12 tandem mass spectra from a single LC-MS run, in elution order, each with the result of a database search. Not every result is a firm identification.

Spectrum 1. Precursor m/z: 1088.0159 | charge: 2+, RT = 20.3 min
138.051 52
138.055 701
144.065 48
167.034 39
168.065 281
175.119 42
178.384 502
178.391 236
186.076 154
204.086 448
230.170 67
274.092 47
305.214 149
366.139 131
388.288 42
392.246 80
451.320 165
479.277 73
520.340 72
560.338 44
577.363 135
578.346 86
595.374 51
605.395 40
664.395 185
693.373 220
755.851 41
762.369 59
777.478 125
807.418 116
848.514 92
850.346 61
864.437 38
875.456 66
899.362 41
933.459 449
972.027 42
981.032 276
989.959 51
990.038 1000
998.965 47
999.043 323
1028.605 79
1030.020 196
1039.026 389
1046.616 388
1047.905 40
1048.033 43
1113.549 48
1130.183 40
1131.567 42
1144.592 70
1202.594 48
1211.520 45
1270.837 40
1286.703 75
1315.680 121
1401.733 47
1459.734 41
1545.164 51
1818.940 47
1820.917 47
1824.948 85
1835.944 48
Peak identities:
whole tag	305.21
b1	392.25
y1	451.32
b2	479.28
y2-H3PO4	520.34
b3-H2O	560.34
y3-H3PO4	577.36
b3	578.35
y4-H3PO4	664.40
b4	693.37
y4	762.37
y5-H3PO4	777.48
b5	807.42
y6-H3PO4	848.51
b6	864.44
y5	875.46
b7-H3PO4	933.46
prec-H3PO4(2+)	1039.03
y8-H3PO4	1046.62
b9-H3PO4	1131.57
y8	1144.59
b10-H3PO4	1202.59
b9-H2O	1211.52
b11-H3PO4	1315.68
b13-H3PO4	1459.73
Candidate sequences:
1. (tmtpro)-SSVDNGS(ph)PTALSGS(ph)K(tmtpro): probable, 85%
2. (tmtpro)-SSVDNGS(ph)PTALS(ph)GSK(tmtpro): unlikely, 10%
These differ only in where the modification sits.
Explained intensity: 37% | Backbone bonds with an ion: 10 of 14 | Order not shown by the fragments: P8-A10, S12-S14

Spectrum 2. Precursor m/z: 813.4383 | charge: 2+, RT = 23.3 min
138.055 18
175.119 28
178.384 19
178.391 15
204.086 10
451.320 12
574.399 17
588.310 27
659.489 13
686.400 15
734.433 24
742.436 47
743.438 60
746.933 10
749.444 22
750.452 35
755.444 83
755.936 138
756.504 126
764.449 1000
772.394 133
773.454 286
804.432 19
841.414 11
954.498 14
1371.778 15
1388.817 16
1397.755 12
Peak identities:
y1	175.12
b2	574.40
y5	588.31
a3	659.49
b4-H3PO4	756.50
prec-H3PO4(2+)	764.45
y7	772.39
prec-H2O(2+)	804.43
y8-H3PO4	841.41
y9-H3PO4	954.50
Candidate sequences:
1. (tmtpro)-LRLS(ph)PSPTSQR: confident, 98%
Explained intensity: 62% | Backbone bonds with an ion: 4 of 10 | Order not shown by the fragments: L1-R2, L3-S4, P5-S6, P7-Q10

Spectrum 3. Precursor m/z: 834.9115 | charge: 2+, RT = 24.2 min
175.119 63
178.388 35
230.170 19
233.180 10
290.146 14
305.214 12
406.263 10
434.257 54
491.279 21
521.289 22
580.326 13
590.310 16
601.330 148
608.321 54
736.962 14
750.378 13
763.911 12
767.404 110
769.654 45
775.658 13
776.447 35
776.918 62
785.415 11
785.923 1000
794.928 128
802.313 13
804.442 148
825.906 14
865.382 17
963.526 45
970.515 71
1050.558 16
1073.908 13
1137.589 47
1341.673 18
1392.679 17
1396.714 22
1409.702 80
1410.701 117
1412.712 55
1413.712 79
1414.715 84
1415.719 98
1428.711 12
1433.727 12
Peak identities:
y1	175.12
y2	290.15
whole tag	305.21
a1	406.26
b1	434.26
b2	521.29
a3	580.33
b3-H2O	590.31
y5	601.33
b3	608.32
y7-H3PO4	767.40
a5	776.45
prec-H3PO4(2+)	785.92
b5	804.44
prec-H2O(2+)	825.91
y7	865.38
y9-H3PO4	963.53
b7-H3PO4	970.52
y10-H3PO4	1050.56
y11-H3PO4	1137.59
Candidate sequences:
1. (tmtpro)-ESSPVPS(ph)PTLDR: confident, 99%
Explained intensity: 66% | Backbone bonds with an ion: 7 of 11 | Order not shown by the fragments: P4-V5, P6-S7, P8-L10

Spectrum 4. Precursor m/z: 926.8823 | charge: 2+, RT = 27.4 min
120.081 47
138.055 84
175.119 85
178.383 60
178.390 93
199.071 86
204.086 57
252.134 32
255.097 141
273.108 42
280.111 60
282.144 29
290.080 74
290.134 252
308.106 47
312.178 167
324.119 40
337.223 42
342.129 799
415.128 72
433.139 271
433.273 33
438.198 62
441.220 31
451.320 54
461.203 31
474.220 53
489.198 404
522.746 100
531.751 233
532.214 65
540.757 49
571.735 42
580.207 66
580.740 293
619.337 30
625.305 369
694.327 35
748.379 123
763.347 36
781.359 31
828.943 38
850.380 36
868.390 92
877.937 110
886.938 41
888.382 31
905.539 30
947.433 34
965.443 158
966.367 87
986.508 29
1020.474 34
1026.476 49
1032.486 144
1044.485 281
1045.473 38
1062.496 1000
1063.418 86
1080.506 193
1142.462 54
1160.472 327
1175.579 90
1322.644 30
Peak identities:
Imm-F	120.08
y1	175.12
b2-H2O	255.10
b2	273.11
int C(cam)F-CO	280.11
int PPS	282.14
int EC(cam)	290.08
int C(cam)F	308.11
y2	312.18
b3-H2O	415.13
b3	433.14
y3	441.22
y10-H3PO4(2+)	531.75
y9(2+)	532.21
y10-H2O(2+)	571.74
b4	580.21
y10(2+)	580.74
y5	625.31
y6-H3PO4	694.33
y7-H3PO4	781.36
y8-H3PO4	868.39
y9-H3PO4	965.44
y8	966.37
y10-H3PO4	1062.50
y9	1063.42
y10-H2O	1142.46
y10	1160.47
y11-H3PO4	1175.58
y12-H3PO4	1322.64
Candidate sequences:
1. (ac)-TEC(cam)FLPPSSS(ph)PSEHR: probable, 95%
Explained intensity: 53% | Backbone bonds with an ion: 10 of 14 | Order not shown by the fragments: T1-E2, S8-S10, P11-S12

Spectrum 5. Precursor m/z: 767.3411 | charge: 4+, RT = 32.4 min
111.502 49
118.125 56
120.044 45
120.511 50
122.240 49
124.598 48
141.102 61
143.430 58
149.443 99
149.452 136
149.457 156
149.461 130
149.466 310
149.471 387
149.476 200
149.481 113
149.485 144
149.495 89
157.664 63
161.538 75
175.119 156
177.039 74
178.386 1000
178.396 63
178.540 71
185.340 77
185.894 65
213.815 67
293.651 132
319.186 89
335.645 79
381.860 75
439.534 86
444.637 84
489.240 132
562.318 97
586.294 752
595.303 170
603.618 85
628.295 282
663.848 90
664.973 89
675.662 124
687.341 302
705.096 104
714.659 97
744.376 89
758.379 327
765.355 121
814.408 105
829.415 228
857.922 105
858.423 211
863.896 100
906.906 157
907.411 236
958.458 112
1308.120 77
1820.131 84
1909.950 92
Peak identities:
y1	175.12
y6(2+)	293.65
y5	489.24
b3-H3PO4	562.32
y6	586.29
y7	687.34
b11-H3PO4(2+)	744.38
y8	758.38
y9	829.42
b5	858.42
b14-H3PO4(2+)	906.91
b14-H3PO4(2+) isotope	907.41
y10	958.46
Candidate sequences:
1. (tmtpro)-TSS(ph)VVEEHFQGSAS(ph)PTEAATPAAGDR: unlikely, 30%
2. (tmtpro)-TS(ph)SVVEEHFQGSAS(ph)PTEAATPAAGDR: unlikely, 30%
3. (tmtpro)-T(ph)SSVVEEHFQGSAS(ph)PTEAATPAAGDR: unlikely, 10%
4. (tmtpro)-TSS(ph)VVEEHFQGS(ph)ASPTEAATPAAGDR: unlikely, 5%
These differ only in where the modification sits.

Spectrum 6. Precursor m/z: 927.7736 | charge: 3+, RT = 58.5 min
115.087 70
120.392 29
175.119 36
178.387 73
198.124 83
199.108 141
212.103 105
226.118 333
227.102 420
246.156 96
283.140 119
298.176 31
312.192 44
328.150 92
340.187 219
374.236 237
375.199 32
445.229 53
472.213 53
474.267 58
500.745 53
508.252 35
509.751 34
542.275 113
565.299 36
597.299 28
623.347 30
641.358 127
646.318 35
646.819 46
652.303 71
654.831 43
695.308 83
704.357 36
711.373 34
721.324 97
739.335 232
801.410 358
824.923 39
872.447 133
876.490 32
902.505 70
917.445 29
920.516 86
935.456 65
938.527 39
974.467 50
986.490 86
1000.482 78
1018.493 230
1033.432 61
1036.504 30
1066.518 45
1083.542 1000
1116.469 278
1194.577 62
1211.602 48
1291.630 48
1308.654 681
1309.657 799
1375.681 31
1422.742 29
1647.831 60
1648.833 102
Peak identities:
y1	175.12
int PQ-CO	198.12
int PT	199.11
int PN	212.10
int PQ	226.12
int PE	227.10
y2	246.16
int PNA	283.14
int PVT	298.18
int TPE	328.15
int PEL	340.19
y3	375.20
b1	472.21
y4	474.27
int PQPNA	508.25
y10(2+)	542.28
int PELPQ	565.30
y11-H2O(2+)	597.30
y12-NH3(2+)	646.32
y12-NH3(2+) isotope	646.82
b3-H2O	652.30
y12(2+)	654.83
y6	704.36
y13(2+)	711.37
b4-H3PO4	739.34
y7	801.41
y8	872.45
b6-H3PO4	935.46
y9	986.49
b6	1033.43
b7-H3PO4	1036.50
y10-NH3	1066.52
y10	1083.54
b7-H2O	1116.47
y11-NH3	1194.58
y11	1211.60
y12-NH3	1291.63
y12	1308.65
y12 isotope	1309.66
b10-H3PO4	1375.68
y15	1647.83
y15 isotope	1648.83
Candidate sequences:
1. (tmtpro)-S(ph)PTS(ph)PVTPELPQPNAPTEVEAR: likely, 70%
2. (tmtpro)-S(ph)PT(ph)SPVTPELPQPNAPTEVEAR: unlikely, 25%
These differ only in where the modification sits.

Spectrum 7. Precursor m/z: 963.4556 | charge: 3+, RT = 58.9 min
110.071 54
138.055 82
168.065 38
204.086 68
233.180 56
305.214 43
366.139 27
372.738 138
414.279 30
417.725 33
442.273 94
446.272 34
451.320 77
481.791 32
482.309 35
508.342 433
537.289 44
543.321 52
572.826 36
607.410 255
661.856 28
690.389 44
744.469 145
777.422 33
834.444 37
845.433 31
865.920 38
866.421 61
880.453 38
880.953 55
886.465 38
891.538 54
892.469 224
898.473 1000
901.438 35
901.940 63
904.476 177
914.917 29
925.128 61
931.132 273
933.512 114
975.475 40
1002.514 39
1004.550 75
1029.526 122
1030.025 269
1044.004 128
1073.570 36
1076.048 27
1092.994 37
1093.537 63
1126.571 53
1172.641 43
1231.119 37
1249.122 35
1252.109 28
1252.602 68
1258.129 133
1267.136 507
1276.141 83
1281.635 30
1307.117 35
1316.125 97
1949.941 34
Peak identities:
Imm-H	110.07
whole tag	305.21
y4(2+)	372.74
a1	414.28
b5(2+)	417.73
b1	442.27
y5(2+)	446.27
y1	451.32
y6(2+)	481.79
y2	508.34
b8-H3PO4(2+)	537.29
b2	543.32
y3	607.41
y10(2+)	661.86
b3	690.39
y4	744.47
b4	777.42
b5	834.44
y5	891.54
b6	933.51
b7	1004.55
b8-H3PO4	1073.57
b9-H3PO4	1172.64
b9-H2O	1252.60
Candidate sequences:
1. (tmtpro)-HTFSGVAS(ph)VES(ph)SSGEAFHVGK(tmtpro): likely, 70%
2. (tmtpro)-HTFSGVAS(ph)VESS(ph)SGEAFHVGK(tmtpro): unlikely, 15%
3. (tmtpro)-HTFSGVAS(ph)VESSS(ph)GEAFHVGK(tmtpro): unlikely, 15%
These differ only in where the modification sits.

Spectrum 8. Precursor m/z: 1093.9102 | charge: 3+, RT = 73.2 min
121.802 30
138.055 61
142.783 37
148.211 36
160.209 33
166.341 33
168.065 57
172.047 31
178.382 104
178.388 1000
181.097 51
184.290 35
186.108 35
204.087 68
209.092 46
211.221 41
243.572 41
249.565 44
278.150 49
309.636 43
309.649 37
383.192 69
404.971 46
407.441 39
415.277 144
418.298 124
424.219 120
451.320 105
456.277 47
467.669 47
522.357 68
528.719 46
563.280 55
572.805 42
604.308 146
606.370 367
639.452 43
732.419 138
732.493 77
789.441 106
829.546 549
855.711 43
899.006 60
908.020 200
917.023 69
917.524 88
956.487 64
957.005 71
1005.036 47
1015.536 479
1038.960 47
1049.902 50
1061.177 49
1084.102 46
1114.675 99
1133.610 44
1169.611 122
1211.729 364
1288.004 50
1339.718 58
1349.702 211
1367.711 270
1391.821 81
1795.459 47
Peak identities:
int TPPS	383.19
y5(2+)	415.28
b1	418.30
int TPPQ	424.22
y1	451.32
y2	522.36
y9(2+)	606.37
b4	732.42
y4	732.49
b5	789.44
y5	829.55
y15-H3PO4(2+)	908.02
y15(2+)	957.01
b7	1015.54
y19-H3PO4(2+)	1084.10
y8	1114.68
b9	1169.61
y9	1211.73
a11	1339.72
b11-H2O	1349.70
b11	1367.71
y11-H2O	1391.82
Candidate sequences:
1. (tmtpro)-LGEQGPEPGPTPPQT(ph)PTPPSTPPLAK(tmtpro): possible, 50%
2. (tmtpro)-LGEQGPEPGPTPPQTPT(ph)PPSTPPLAK(tmtpro): unlikely, 35%
These differ only in where the modification sits.

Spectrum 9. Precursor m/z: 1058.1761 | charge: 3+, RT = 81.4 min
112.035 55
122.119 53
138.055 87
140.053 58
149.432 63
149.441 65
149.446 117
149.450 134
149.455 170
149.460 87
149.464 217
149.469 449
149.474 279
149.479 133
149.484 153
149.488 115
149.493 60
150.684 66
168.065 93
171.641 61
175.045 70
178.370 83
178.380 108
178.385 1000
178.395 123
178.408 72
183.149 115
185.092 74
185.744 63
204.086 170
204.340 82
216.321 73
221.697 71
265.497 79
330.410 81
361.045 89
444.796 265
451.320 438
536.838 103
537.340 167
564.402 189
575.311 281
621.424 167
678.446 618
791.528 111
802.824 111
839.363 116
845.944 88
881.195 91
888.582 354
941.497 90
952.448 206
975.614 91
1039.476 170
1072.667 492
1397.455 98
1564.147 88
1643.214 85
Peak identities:
y6(2+)	444.80
y1	451.32
y8(2+)	536.84
y2	564.40
b3-H3PO4	575.31
y3	621.42
y4	678.45
y5	791.53
b5-H3PO4	839.36
y6	888.58
b6-H3PO4	952.45
y7	975.61
b7-H3PO4	1039.48
y8	1072.67
Candidate sequences:
1. (tmtpro)-NSS(ph)PS(ph)ISPNTSFASDGSPSPLGGIK(tmtpro): unlikely, 35%
2. (tmtpro)-NSS(ph)PSIS(ph)PNTSFASDGSPSPLGGIK(tmtpro): unlikely, 35%
3. (tmtpro)-NS(ph)SPS(ph)ISPNTSFASDGSPSPLGGIK(tmtpro): unlikely, 10%
4. (tmtpro)-NS(ph)SPSIS(ph)PNTSFASDGSPSPLGGIK(tmtpro): unlikely, 5%
These differ only in where the modification sits.

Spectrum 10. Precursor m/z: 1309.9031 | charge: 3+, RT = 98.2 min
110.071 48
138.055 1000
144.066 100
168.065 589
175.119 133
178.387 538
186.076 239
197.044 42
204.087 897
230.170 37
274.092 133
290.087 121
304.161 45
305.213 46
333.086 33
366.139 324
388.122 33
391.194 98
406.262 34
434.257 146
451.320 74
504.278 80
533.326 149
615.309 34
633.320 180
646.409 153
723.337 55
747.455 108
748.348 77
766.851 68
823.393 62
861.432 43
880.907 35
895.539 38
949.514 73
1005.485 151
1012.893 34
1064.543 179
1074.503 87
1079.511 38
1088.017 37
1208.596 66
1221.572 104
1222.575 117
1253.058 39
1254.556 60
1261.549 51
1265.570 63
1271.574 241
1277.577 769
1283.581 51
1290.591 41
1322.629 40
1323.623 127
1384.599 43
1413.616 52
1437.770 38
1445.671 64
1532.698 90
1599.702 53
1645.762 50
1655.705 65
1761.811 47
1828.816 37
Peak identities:
Imm-H	110.07
y1	175.12
y2	304.16
whole tag	305.21
int DC(cam)G	333.09
y3	391.19
a1	406.26
b1	434.26
y4	504.28
b2	533.33
y5-H2O	615.31
y5	633.32
b3	646.41
y13-H3PO4(2+)	723.34
b4	747.46
y6	748.35
y14-H3PO4(2+)	766.85
y15-H3PO4(2+)	823.39
y7	861.43
y16-H3PO4(2+)	880.91
b6	949.51
y9	1005.49
b7	1064.54
y10-H3PO4	1074.50
y20-H3PO4(2+)	1088.02
b9	1208.60
y11-H3PO4	1221.57
y11-H3PO4 isotope	1222.58
b10	1323.62
y13-H3PO4	1445.67
y14-H3PO4	1532.70
b13	1655.71
Candidate sequences:
1. (tmtpro)-EVITSDDGSDC(cam)GDATELDISHSFS(ph)GSLDELSER: probable, 90%
Explained intensity: 32% | Backbone bonds with an ion: 17 of 32 | Order not shown by the fragments: S5-D6, G8-S9, C11-D13, A14-S24, G25-S26

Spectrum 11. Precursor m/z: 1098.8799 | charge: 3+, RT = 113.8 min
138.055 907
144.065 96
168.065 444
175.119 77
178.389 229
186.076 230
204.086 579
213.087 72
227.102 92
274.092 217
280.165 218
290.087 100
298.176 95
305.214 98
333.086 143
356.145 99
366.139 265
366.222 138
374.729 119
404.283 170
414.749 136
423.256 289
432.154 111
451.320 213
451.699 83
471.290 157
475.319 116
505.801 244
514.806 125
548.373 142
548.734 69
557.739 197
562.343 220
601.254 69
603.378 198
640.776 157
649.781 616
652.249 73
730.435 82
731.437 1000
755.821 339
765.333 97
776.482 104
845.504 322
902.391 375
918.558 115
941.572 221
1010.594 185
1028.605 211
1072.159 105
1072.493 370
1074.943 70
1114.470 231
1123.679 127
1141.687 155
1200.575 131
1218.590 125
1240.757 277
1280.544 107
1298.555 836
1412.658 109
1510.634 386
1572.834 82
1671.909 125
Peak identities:
y1	175.12
int PD	213.09
int PLS-H2O	280.17
int PLS	298.18
whole tag	305.21
int GC(cam)D	333.09
b1	404.28
int VGC(cam)D	432.15
y6(2+)	451.70
b2	475.32
y8-H2O(2+)	548.73
y8(2+)	557.74
y9(2+)	601.25
b3	603.38
y10-H2O(2+)	640.78
y10(2+)	649.78
y4	652.25
b4	731.44
y12(2+)	755.82
y5	765.33
y6	902.39
b6	941.57
b7-H2O	1010.59
b7	1028.61
y8	1114.47
b8-H2O	1123.68
b8	1141.69
b9	1240.76
y10-H2O	1280.54
y10	1298.56
y12	1510.63
b12	1572.83
b13	1671.91
Candidate sequences:
1. (tmtpro)-VAQQPLSLVGC(cam)DVLPDPSPDHLY(ph)SFR: probable, 95%
Explained intensity: 53% | Backbone bonds with an ion: 18 of 25 | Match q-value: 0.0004 | Order not shown by the fragments: P5-L6, G10-D12, P15-D16, P19-D20, Y23-F25

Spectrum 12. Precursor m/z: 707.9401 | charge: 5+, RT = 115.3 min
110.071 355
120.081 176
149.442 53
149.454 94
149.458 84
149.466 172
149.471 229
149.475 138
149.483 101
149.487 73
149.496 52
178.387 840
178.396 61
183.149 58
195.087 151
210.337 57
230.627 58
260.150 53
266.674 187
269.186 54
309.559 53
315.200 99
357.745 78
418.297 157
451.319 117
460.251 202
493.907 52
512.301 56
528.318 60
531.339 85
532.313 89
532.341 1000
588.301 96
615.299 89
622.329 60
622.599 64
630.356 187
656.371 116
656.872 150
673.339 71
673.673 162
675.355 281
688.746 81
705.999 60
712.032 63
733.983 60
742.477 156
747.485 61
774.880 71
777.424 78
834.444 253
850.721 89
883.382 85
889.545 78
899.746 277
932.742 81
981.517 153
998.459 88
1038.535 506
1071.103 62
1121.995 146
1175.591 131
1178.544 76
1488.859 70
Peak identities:
Imm-H	110.07
Imm-F	120.08
int GH	195.09
y4(2+)	230.63
b1	418.30
y4	460.25
b2	532.34
y11(2+)	588.30
y6	630.36
b9(2+)	656.37
b9(2+) isotope	656.87
b4	742.48
y7	777.42
y8	834.44
b5	889.55
y9	981.52
y20-H3PO4(2+)	998.46
y10	1038.54
y11	1175.59
Candidate sequences:
1. (tmtpro)-INPLFGHLDMHS(ph)GGQSGPMHGFGFGLPTSR: possible, 50%
2. (tmtpro)-INPLFGHLDMHSGGQS(ph)GPMHGFGFGLPTSR: unlikely, 35%
These differ only in where the modification sits.

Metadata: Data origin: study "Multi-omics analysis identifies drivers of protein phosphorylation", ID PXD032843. Biological source: Mus musculus. The study asks which genetic factors drive protein phosphorylation across genetically diverse mice. Heart, kidney and liver from one male and one female mouse of each of 58 Collaborative Cross strains were profiled for proteins, phosphopeptides and transcripts. Phosphorylation QTL were mapped and mediation analysis identified kinases and other regulators. Each run is a TMT multiplex of many mice. Digestion was done with trypsin. Fragmentation | HCD.